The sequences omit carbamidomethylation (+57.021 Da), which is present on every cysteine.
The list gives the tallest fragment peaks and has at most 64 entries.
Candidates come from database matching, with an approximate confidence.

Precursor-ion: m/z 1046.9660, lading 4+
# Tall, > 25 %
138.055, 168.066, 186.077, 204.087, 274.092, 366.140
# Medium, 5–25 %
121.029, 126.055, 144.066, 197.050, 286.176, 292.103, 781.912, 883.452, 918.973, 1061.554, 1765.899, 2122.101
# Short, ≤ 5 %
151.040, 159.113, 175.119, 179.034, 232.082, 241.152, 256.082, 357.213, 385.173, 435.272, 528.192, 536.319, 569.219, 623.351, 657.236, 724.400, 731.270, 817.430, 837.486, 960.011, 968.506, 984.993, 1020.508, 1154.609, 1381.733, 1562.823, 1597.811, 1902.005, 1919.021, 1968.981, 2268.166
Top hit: SVVAPATDGGLNLTSTFLR with an N-glycan of about 2264 Da, composition not settled, taking the precursor as the M+2 isotope peak 90%
Ion assignments: 204.087 [HexNAc], 138.055 [HexNAc fragment], 366.140 [HexHexNAc], 168.066 [HexNAc-2H2O], 186.077 [HexNAc-H2O], 2122.101 [Y1], 286.176 [b3], 144.066 [HexNAc fragment], 1061.554 [Y1++], 781.912 [y15++], 357.213 [b4], 724.400 [y6], 1919.021 [Y0], 2268.166 [Y1+Fuc], 623.351 [y5], 960.011 [Y0++], 1562.823 [y15], 817.430 [y16++], 159.113 [a2], 528.192 [Hex2HexNAc], 837.486 [y7], 968.506 [b11], 435.272 [y3], 385.173 [internal PATD], 175.119 [y1], 536.319 [y4]

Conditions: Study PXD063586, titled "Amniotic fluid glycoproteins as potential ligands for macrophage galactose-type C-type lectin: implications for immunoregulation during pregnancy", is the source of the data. Sample origin: Homo sapiens. Experimental condition: material: amniotic fluid. The digest was prepared with trypsin. These spectra were measured on Orbitrap Exploris 480.